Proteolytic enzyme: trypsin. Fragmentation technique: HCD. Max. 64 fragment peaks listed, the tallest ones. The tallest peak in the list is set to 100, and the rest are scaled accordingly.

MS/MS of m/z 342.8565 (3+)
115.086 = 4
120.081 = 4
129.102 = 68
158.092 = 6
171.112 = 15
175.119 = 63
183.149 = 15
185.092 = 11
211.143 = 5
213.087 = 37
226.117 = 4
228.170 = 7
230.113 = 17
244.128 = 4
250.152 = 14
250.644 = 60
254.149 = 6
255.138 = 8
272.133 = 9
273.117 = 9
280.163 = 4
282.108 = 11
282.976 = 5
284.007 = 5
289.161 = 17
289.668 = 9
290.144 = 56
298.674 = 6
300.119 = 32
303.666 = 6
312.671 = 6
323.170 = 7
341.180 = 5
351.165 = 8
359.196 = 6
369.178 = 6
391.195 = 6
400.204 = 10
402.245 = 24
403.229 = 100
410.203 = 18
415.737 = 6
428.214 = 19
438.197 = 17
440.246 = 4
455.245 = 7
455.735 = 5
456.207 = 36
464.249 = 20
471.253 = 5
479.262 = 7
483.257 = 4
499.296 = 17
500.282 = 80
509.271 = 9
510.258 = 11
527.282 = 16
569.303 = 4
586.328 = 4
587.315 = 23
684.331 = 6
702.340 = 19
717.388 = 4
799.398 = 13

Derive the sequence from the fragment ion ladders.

The neutral mass of the precursor (m/z 342.8565, 3+) is 1025.548 Da.

y ladder, starting at 19.018 for water plus a proton, read from the C-terminus:
y1 175.119: +156.101 = R
y2 290.144: +115.025 = possibly D
y3 403.229: +113.085 = L/I
y4 500.282: +97.053 = P
y5 587.315: +87.033 = S
y6 702.340: +115.025 = D
y7 799.398: +97.058 = P
Remainder from the last y ion to MH+: 227.16 = a gap that fits A + R, or K + V (order open)

b series (read from the N-terminus; start 1.007, a proton):
b2 228.170: +227.163 = a gap that fits K + V (order open)
b4 440.246: +212.076 = a gap that fits D + P (order open)
b5 527.282: +87.036 = S

That gives [gap 227.163]PDSPL[gap 115.025]R; these steps do not settle the rest. Mass does not tell L from I, so L stands for either.

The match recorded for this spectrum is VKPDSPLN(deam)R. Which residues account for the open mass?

VK weighs 227.163, for the gap of 227.163.
N(deam) weighs 115.027, for the gap of 115.025.
Whole peptide: calculated 1025.551 Da, measured 1025.548.

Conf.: 99%
Peak assignments: 158.092 y(1)-NH3, 175.119 y(1), 185.092 internal SP, 211.143 b(2)-NH3, 213.087 internal PD, 228.170 b(2), 250.644 y(4)(2+), 255.138 b(5)-H2O(2+), 272.133 y(2)-H2O, 273.117 y(2)-NH3, 282.108 internal PDS-H2O, 290.144 y(2), 300.119 internal PDS, 303.666 b(6)-H2O(2+), 312.671 b(6)(2+), 341.180 internal KPD, 391.195 y(7)-H2O(2+), 400.204 y(7)(2+), 403.229 y(3), 428.214 internal KPDS, 440.246 b(4), 455.245 y(8)-H2O(2+), 455.735 y(8)-NH3(2+), 464.249 y(8)(2+), 483.257 y(4)-NH3, 500.282 y(4), 509.271 b(5)-H2O, 510.258 b(5)-NH3, 527.282 b(5), 569.303 y(5)-H2O, 587.315 y(5), 684.331 y(6)-H2O, 702.340 y(6), 799.398 y(7)